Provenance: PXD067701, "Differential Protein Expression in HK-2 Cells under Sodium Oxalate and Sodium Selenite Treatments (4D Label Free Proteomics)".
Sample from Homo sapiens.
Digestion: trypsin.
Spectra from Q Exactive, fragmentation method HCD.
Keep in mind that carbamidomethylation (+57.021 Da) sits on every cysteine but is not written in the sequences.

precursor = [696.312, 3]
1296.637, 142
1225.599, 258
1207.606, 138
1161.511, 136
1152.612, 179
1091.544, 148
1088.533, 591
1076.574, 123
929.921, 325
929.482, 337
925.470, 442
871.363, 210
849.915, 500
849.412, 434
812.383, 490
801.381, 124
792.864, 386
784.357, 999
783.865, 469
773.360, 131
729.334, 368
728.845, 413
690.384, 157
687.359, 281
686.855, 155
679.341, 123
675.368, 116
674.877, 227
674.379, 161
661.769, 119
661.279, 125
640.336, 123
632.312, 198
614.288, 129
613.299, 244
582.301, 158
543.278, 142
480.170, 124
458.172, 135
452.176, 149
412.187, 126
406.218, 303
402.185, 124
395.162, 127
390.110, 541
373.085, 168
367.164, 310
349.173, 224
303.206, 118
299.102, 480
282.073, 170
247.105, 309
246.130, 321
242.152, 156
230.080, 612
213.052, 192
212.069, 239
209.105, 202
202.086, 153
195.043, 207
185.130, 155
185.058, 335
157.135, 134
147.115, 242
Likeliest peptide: DNCIQCAHYIDGPHCVK
Probability: 99%
Share of listed intensity explained: 55%
Bonds covered: 13 of 16
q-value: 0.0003
Taxon: Homo sapiens
Observed mass: 2085.914 Da
Peptide ends: one end was not made by the enzyme
Fragment matches:
147.115	y1
202.086	a2
209.105	internal AH
212.069	b2-H2O
213.052	b2-NH3
230.080	b2
242.152	internal IQ
373.085	b3-NH3
390.110	b3
402.185	internal CIQ
406.218	y3
452.176	internal GPHC
543.278	y4
613.299	y10++
640.336	y5
728.845	y12++
783.865	y13-H2O++
784.357	y13-NH3++
792.864	y13++
812.383	y7
849.412	y14++
849.915	y14++ 13C
925.470	y8
1088.533	y9
1207.606	y10-H2O
1225.599	y10
1296.637	y11